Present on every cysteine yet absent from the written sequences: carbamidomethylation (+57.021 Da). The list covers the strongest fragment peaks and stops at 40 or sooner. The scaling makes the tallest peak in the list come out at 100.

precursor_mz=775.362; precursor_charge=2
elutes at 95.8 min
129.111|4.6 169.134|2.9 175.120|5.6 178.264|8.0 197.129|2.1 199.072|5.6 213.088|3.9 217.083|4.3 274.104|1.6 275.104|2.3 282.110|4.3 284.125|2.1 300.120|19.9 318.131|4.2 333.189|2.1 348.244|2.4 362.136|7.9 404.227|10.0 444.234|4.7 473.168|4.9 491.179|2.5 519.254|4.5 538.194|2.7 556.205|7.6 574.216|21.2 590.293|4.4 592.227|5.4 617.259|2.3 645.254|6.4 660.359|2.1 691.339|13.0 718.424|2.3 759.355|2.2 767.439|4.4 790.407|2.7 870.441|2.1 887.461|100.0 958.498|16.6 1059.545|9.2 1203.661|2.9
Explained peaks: 175.120 = y1, 333.189 = y3, 404.227 = y4, 519.254 = y5, 590.293 = y6, 691.339 = y7, 790.407 = y8, 887.461 = y9, 444.234 = y9++, 958.498 = y10, 1059.545 = y11, 275.104 = b2, 362.136 = b3, 491.179 = b4, 592.227 = b5, 870.441 = y9-NH3, 473.168 = b4-H2O, 574.216 = b5-H2O, 645.254 = b6-H2O, 169.134 = internal PV-CO, 197.129 = internal PV, 199.072 = internal SE-H2O, 217.083 = internal SE, 274.104 = internal DAS, 300.120 = internal SET-H2O, 318.131 = internal SET
Top hit: [Gln->pyro-Glu]-QYSETAPVTADASAR
Confidence: 99%
Bond coverage: 12 of 14; Protein match: Hypothetical conserved protein (RHE_CH03343, Q2K4Y0); Protein positions: 329-343; Species: Rhizobium etli; Stretches of unproven order: Q1-Y2, S13-A14

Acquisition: The biological material was derived from Rhizobium etli CFN 42. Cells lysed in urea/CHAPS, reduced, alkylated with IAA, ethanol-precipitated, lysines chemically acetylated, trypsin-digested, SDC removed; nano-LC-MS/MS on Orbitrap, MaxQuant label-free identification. The sample: strain: CFN42; material: bacteroids from root nodules; setting: symbiosis with Phaseolus vulgaris; time: 18 days post-inoculation. The digestion used trypsin. Spectra were acquired by HCD fragmentation; the instrument was LTQ.